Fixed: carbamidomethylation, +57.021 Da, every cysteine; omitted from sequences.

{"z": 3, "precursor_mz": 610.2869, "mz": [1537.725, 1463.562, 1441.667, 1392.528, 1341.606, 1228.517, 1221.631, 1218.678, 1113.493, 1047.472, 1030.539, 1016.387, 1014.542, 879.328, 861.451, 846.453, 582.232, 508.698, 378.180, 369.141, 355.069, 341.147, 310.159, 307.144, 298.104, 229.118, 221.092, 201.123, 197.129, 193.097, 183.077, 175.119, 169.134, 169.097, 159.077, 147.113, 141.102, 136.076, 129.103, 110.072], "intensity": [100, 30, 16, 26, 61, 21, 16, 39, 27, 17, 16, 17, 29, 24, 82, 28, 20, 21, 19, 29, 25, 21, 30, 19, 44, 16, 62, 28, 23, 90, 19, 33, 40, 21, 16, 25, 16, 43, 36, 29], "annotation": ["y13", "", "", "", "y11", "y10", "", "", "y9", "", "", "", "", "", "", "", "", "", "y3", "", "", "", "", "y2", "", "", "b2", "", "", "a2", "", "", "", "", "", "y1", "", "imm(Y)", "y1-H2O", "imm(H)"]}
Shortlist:
  GYAPVLDCHTSHIACK - 99%
PTMs: only the fixed ones
Elemental formula: C78H121N23O24S2
Calculated mass: 1827.8396 Da
Precursor error: -0.4 ppm
Share of listed intensity explained: 42%
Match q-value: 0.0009
Observed mass: 1827.839 Da
Order not shown by the fragments: G1-Y2, P4-V5, C8-I13

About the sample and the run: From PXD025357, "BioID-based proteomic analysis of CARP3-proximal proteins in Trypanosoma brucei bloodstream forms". The sample under study is from Trypanosoma brucei. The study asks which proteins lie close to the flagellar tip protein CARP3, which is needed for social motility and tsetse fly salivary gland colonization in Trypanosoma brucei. Experimental condition: material: cells; time: bloodstream form. Protein digestion was performed with trypsin. The mass spectrometer was Q Exactive. Charge deconvolution was applied to those fragments whose charge was readable.